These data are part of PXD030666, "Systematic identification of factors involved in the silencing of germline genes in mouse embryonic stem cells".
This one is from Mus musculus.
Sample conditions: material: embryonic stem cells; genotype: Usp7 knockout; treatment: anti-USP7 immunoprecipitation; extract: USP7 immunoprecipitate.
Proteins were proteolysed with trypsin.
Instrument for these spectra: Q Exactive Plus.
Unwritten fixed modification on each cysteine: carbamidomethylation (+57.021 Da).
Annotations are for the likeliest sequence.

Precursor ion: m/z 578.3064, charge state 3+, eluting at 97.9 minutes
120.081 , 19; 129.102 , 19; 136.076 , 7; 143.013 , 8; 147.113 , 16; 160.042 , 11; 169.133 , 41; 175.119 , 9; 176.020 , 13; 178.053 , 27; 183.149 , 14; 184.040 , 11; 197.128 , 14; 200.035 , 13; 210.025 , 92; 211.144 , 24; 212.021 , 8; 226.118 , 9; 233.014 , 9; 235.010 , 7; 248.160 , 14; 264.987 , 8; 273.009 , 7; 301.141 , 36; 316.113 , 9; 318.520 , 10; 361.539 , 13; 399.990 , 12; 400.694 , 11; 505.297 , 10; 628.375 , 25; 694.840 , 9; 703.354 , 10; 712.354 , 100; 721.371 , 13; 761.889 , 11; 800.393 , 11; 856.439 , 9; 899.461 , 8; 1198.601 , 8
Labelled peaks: y1-H2O = 129.10 | y1 = 147.11 | a2 = 183.15 | b2 = 211.14 | y2 = 248.16 | y5 = 505.30 | y7-H2O = 703.35 | y13 2+ = 712.35 | y7 = 721.37 | y14 2+ = 761.89 | b7 = 800.39 | b8 = 899.46 | y11 = 1198.60
Top candidate: LPVPQNEVITDASVTK and a sodium ion in place of a proton (+21.982 Da), position not fixed by the fragments (90%)
Taxon: Mus musculus
Precursor neutral mass: 1731.897 Da